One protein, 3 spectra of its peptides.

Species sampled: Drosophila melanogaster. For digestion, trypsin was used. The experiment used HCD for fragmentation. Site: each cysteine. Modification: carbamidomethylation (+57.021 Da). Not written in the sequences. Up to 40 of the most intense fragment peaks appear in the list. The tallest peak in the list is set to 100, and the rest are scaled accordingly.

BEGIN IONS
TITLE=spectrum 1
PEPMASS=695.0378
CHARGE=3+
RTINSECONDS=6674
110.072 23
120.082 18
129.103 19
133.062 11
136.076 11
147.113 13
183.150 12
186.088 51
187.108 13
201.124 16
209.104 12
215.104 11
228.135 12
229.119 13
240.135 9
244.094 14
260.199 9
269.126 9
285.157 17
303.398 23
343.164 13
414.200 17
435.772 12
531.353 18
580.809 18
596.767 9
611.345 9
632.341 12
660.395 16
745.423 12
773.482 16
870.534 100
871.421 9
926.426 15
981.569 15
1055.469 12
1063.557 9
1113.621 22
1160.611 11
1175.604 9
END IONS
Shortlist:
* ANVEVTEAGVDQPLETGLLK [very strong]
Peak identities: 147.113 is y1, 260.199 is y2, 531.353 is y5, 660.395 is y6, 773.482 is y7, 870.534 is y8, 435.772 is y8^2, 1113.621 is y10, 186.088 is b2, 285.157 is b3, 414.200 is b4, 871.421 is b9, 129.103 is y1-H2O, 981.569 is y9-NH3, 187.108 is int. VD-CO, 201.124 is int. VT, 215.104 is int. VD, 228.135 is int. AGV, 229.119 is int. VE, 244.094 is int. DQ, 343.164 is int. NVE, 611.345 is int. PLETGL

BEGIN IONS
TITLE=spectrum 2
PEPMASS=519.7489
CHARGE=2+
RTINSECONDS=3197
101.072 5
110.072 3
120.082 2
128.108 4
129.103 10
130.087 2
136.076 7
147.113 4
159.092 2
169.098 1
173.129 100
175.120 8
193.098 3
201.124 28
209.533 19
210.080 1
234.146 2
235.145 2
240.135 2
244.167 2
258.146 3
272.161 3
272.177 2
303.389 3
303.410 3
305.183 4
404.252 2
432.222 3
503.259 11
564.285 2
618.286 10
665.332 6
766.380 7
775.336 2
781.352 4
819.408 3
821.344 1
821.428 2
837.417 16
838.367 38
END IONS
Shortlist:
* TVGYDAAADR [very strong]
Peak identities: 175.120 is y1, 432.222 is y4, 503.259 is y5, 618.286 is y6, 781.352 is y7, 838.367 is y8, 201.124 is b2, 258.146 is b3, 821.344 is y8-NH3, 240.135 is b3-H2O, 173.129 is a2, 136.076 is imm(Y)
Another precursor seems to contribute: SLATTCVASK, 2+, precursor 519.27. Ions: 147.113 is y1, 234.146 is y2, 272.161 is b3, 305.183 is y3, 404.252 is y4, 564.285 is y5, 665.332 is y6, 766.380 is y7, 837.417 is y8

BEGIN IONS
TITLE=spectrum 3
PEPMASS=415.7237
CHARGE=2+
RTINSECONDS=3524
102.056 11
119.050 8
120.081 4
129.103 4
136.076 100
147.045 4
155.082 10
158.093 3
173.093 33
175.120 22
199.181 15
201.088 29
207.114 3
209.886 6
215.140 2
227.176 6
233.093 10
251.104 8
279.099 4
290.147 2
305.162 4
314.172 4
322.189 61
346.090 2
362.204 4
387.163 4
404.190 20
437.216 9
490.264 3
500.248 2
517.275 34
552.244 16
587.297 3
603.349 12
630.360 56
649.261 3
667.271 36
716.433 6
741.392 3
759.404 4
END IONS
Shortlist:
* AELLNDR [very strong]
Peak identities: 175.120 is y1, 290.147 is y2, 404.190 is y3, 517.275 is y4, 630.360 is y5, 759.404 is y6, 201.088 is b2, 314.172 is b3, 158.093 is y1-NH3, 387.163 is y3-NH3, 500.248 is y4-NH3, 741.392 is y6-H2O, 173.093 is a2, 102.056 is imm(E)

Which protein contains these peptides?
Serpin, putative (Spn43Ab, Q9U5W8).

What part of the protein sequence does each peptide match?
TVGYDAAADR (20-29), AELLNDR (171-177), ANVEVTEAGVDQPLETGLLK (337-356).

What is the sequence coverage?
37 of 393 residues; coverage 9%.